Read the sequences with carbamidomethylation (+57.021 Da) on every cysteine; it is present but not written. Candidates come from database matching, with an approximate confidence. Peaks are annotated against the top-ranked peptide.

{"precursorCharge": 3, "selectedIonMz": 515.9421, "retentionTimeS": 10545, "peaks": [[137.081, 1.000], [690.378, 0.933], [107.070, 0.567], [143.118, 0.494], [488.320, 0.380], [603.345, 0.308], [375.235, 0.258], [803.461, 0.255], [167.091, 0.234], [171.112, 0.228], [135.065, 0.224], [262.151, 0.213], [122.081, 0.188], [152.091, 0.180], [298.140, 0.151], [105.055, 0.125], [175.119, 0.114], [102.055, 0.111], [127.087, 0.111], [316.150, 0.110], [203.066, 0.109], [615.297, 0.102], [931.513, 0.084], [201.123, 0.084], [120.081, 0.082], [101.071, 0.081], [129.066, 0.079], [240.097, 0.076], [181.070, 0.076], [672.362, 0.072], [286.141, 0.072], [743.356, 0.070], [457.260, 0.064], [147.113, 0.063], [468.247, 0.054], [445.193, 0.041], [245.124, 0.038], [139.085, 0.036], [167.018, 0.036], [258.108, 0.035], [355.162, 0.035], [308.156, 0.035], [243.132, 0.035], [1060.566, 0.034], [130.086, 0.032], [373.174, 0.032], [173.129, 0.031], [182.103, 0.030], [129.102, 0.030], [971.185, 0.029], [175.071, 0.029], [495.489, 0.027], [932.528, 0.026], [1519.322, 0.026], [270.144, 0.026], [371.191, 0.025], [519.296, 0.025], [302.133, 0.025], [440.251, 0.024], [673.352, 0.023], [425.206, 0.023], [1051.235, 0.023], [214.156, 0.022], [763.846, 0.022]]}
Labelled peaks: 175.119 y1 | 262.151 y2 | 375.235 y3 | 488.320 y4 | 603.345 y5 | 690.378 y6 | 803.461 y7 | 931.513 y8 | 1060.566 y9 | 171.112 b2 | 286.141 b3 | 373.174 b4 | 615.297 b6 | 743.356 b7 | 245.124 y2-NH3 | 672.362 y6-H2O | 673.352 y6-NH3 | 457.260 y8-H2O^2+ | 355.162 b4-H2O | 468.247 b5-H2O | 143.118 a2 | 173.129 internal SL-CO | 175.071 internal DS-CO | 201.123 internal SL | 203.066 internal DS | 240.097 internal EQ-H2O | 243.132 internal LE | 258.108 internal EQ | 298.140 internal DSL-H2O | 302.133 internal VDS | 316.150 internal DSL | 371.191 internal LEQ | 445.193 internal DSLE | 101.071 imm. Q | 102.055 imm. E
Call: AVDSLEQISN[+0.9840]LISR
Certainty: 99%
Calculated monoisotopic mass: 1544.8046 Da
Matched intensity: 59%
Bond coverage: 12 of 13
Protein match: Kynurenine 3-monooxygenase (KMO, O15229)
Residues: 473-486
Neutral mass: 1544.804 Da

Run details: Origin (species): Homo sapiens. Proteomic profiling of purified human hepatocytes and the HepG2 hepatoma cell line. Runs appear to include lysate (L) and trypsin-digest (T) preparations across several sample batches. Recorded for this sample: method: Q Exactive, LC-MS/MS. The peptides come from proteins digested with trypsin. The experiment used HCD for fragmentation.